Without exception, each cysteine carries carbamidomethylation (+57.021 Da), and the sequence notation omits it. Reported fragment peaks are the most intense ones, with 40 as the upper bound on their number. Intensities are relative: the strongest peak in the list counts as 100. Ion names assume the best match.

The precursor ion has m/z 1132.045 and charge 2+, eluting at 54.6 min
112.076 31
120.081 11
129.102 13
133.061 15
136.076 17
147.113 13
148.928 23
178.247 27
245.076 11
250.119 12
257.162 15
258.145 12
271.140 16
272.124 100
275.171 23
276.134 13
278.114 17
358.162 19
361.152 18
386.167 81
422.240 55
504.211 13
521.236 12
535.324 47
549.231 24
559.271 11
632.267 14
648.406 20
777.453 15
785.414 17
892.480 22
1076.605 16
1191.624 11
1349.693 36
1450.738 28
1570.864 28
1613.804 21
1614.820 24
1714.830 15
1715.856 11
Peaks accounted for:
147.113 → y1
275.171 → y2
422.240 → y3
535.324 → y4
648.406 → y5
777.453 → y6
892.480 → y7
1076.605 → y9
1191.624 → y10
1349.693 → y12
1450.738 → y13
1613.804 → y14
272.124 → b2
386.167 → b3
549.231 → b4
129.102 → y1-18
257.162 → y2-18
258.145 → y2-17
632.267 → b5-18
521.236 → a4
245.076 → internal DE
250.119 → internal NY-28
271.140 → internal K[Formyl]N
276.134 → internal FQ
278.114 → internal NY
358.162 → internal IDE
120.081 → immonium F
136.076 → immonium Y
1614.820 → y14+i
Best match: DK[Formyl]NYTYTGTDAIDEIIFQK
Confidence in the match: high, 85%
Modified residues: formylation on K2
Molecular formula: C101H151N23O36
Matched intensity: 78%
Cleavages seen: 15 of 18
Stretches of unproven order: D1-K2, G8-T9, A11-I12

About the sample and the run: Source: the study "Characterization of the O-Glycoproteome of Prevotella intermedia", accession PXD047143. The sample was prepared from Prevotella intermedia ATCC 25611 = DSM 20706. Sample conditions: strain: ATCC 25611. Protein digestion was performed with trypsin. Instrument used: Orbitrap Fusion Lumos.